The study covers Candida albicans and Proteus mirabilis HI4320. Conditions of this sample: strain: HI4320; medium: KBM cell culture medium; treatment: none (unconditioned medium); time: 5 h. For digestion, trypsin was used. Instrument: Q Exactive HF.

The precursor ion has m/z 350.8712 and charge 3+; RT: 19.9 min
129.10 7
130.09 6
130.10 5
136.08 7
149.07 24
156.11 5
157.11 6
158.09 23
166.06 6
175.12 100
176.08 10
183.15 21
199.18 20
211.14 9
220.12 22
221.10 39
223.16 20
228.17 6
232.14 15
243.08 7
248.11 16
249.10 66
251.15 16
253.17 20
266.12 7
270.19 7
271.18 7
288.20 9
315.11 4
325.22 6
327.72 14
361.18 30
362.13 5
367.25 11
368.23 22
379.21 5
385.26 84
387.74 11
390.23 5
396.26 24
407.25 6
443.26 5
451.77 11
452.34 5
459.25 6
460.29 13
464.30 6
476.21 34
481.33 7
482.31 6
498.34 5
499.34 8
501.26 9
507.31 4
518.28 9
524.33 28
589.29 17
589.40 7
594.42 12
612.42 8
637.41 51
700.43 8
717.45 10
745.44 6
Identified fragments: 175.12 [y1 +R], 288.20 [y2 +I], 385.26 [y3 +P], 271.18 [y4²⁺ +R], 327.72 [y5²⁺ +L], 396.26 [y6²⁺ +H], 460.29 [y7²⁺ +Q], 157.11 [y1-H2O], 158.09 [y1-NH3], 270.19 [y2-H2O], 367.25 [y3-H2O], 368.23 [y3-NH3], 524.33 [y4-NH3], 637.41 [y5-NH3], 387.74 [y6-NH3²⁺], 451.77 [y7-NH3²⁺], 243.08 [b2-NH3], 183.15 [internal PI-CO], 211.14 [internal PI], 223.16 [internal HL-CO], 251.15 [internal HL], 266.12 [internal QH], 379.21 [internal QHL], 407.25 [internal HLR]
Matches: {"MQHLRPIR": "99%"}
Share of listed intensity explained: 51% | Bond coverage: 7 of 7 | Precursor neutral mass: 1049.592 Da